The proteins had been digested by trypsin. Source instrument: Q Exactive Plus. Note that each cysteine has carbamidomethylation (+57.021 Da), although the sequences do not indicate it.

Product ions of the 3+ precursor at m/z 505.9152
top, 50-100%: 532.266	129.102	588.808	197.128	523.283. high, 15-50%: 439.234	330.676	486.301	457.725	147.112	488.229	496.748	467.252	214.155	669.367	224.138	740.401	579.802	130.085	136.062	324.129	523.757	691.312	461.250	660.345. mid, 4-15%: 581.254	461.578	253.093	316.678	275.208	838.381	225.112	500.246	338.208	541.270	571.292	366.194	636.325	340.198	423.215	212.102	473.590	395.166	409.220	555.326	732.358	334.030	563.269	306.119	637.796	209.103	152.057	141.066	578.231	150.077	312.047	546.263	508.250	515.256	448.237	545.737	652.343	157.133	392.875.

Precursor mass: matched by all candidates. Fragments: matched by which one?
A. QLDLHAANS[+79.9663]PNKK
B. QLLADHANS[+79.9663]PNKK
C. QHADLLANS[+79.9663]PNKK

QLLADHANS[+79.9663]PNKK, listed as B. How many b and y ions match? 5 for A, 8 for B and 4 for C.

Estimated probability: 99%
Peak identities:
129.102 y1-H2O
130.085 y1-NH3
147.112 y1
209.103 HA internal
212.102 PN internal
214.155 a2
224.138 b2-H2O
253.093 DH internal
275.208 y2
324.129 ADH internal
330.676 b6-H2O++
338.208 b3-NH3
340.198 PNK internal
366.194 b7-H2O++
395.166 ADHA internal
423.215 b8-H2O++
439.234 y8-H3PO4++
486.301 y4
488.229 y8++
496.748 y9-H3PO4++
515.256 b10-H3PO4++
523.283 b5-H2O
532.266 y10-H3PO4++
545.737 y9++
555.326 y5-H3PO4
581.254 y10++
588.808 y11-H3PO4++
636.325 b12-H3PO4++
637.796 y11++
660.345 b6-H2O
669.367 y6-H3PO4
732.358 b7-NH3
740.401 y7-H3PO4
838.381 y7